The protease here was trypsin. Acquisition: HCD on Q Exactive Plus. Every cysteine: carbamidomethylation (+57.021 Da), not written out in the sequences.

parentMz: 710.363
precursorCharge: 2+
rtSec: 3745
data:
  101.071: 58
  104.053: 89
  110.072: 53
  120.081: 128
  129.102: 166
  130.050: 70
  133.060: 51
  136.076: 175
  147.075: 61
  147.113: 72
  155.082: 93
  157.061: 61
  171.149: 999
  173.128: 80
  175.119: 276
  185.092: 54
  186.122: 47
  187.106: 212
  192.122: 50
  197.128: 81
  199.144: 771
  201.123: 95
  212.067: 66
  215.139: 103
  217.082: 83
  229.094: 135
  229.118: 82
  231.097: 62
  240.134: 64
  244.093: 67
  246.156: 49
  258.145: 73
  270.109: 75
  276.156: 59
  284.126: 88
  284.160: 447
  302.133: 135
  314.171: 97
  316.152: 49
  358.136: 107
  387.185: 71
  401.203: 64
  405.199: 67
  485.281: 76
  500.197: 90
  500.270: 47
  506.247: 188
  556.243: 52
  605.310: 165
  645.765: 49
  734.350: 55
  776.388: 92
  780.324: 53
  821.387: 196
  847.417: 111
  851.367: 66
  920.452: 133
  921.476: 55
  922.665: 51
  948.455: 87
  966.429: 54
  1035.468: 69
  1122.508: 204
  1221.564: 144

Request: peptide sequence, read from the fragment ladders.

The precursor is at m/z 710.363, its charge is 2+, and its neutral mass is 1418.711 Da.

y ions: C-terminus first, starting mass water plus a proton (19.018):
y1 147.113: +128.095 = K
y2 276.156: +129.043 = E
y3 405.199: +129.043 = E
y4 506.247: +101.048 = T
y5 605.310: +99.063 = V
y6 734.350: +129.040 = E
y7 821.387: +87.037 = S
y8 920.452: +99.065 = V
y9 1035.468: +115.016 = D
y10 1122.508: +87.040 = S
y11 1221.564: +99.056 = V
Last y ion to MH+: 198.15 = maybe V + V

b series from the N-terminal end, starting value H+ (1.007):
b2 199.144: +198.137 = maybe V + V
b ion 500.270: +301.126 = a gap that fits D + W (order open)

Together the steps give [gap 198.137]VSDVSEVTEEK, with each open stretch written as its mass.

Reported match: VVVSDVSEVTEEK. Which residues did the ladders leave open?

VV weighs 198.137, for the gap of 198.137.
The peptide's calculated mass is 1418.714 Da.

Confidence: firm
Fragment ions:
| m/z | ion |
|---|---|
| 171.149 | a2 |
| 199.144 | b2 |
| 187.106 | int(VS) |
| 1122.508 | y10 |
| 821.387 | y7 |
| 506.247 | y4 |
| 129.102 | y1-H2O |
| 605.310 | y5 |
| 1221.564 | y11 |
| 302.133 | int(VSD) |
| 920.452 | y8 |
| 201.123 | int(VT) |
| 284.126 | int(VSD-H2O) |
| 217.082 | int(SE) |
| 229.118 | int(EV) |
| 173.128 | int(VT-CO) |
| 258.145 | y2-H2O |
| 147.113 | y1 |
| 387.185 | y3-H2O |
| 1035.468 | y9 |
| 405.199 | y3 |
| 401.203 | int(VVSD) |
| 231.097 | int(TE) |
| 276.156 | y2 |
| 734.350 | y6 |
| 500.270 | b5 |